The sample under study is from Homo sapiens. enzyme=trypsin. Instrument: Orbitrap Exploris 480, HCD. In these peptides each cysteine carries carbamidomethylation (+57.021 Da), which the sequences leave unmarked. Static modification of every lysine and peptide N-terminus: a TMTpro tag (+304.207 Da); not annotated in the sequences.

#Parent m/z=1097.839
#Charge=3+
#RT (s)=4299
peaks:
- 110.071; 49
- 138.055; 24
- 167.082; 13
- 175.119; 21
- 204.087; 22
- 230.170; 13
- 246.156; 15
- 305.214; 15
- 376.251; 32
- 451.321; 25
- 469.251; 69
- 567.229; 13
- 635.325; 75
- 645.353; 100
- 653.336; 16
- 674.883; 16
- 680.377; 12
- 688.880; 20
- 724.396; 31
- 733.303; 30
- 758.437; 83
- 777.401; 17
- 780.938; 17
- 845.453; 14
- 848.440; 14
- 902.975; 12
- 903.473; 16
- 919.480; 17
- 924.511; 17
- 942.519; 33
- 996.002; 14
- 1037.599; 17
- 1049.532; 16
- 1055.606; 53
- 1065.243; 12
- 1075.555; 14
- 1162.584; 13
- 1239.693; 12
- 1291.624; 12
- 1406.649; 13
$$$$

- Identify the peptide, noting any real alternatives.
  AGPDLPSLPSHALEDEGWAAAAPS(ph)PGS(ph)AR
Confidence in the match: very high

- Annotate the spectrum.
  - y1, 175.119
- y2, 246.156
- y5, 567.229
- b1, 376.251
- b4, 645.353
- b5, 758.437
- b7, 942.519
- b8, 1055.606
- b10, 1239.693
- b11++, 688.880
- b12++, 724.396
- b13++, 780.938
- b14++, 845.453
- b15++, 902.975
- b17++, 996.002
- y5-H3PO4, 469.251
- y7-H3PO4, 733.303
- b7-H2O, 924.511
- b8-H2O, 1037.599
- imm. H, 110.071
- whole tag, 305.214
- b15++ isotope, 903.473